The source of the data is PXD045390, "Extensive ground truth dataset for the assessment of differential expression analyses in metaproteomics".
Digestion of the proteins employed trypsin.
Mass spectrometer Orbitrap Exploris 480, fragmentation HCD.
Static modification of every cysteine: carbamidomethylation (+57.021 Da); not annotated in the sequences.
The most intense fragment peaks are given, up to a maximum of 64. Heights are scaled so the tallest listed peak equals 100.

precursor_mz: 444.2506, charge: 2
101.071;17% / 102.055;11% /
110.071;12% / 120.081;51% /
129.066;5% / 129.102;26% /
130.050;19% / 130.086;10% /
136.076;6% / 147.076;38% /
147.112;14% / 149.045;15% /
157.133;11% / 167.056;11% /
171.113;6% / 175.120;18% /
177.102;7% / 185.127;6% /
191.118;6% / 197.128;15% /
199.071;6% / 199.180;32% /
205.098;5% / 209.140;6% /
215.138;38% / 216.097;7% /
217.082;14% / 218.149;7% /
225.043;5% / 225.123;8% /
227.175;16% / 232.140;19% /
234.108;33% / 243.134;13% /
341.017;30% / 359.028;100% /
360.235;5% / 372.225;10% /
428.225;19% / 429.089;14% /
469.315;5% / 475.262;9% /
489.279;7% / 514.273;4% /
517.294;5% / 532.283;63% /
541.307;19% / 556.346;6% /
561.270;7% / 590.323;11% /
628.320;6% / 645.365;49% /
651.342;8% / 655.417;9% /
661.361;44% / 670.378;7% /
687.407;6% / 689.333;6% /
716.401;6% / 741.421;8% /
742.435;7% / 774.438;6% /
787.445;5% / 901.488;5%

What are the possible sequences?
ELLGSNVR
Estimated confidence: firm, 98%

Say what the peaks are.
175.120: y(1) | 475.262: y(4) | 532.283: y(5) | 645.365: y(6) | 243.134: b(2) | 514.273: y(5)-H2O | 741.421: y(7)-NH3 | 225.123: b(2)-H2O | 102.055: a(1) | 215.138: a(2)
Probable second peptide in the scan: VGFENADQIGKR [z=3] - 360.235: y(3) | 716.401: y(6) | 787.445: y(7) | 901.488: y(8)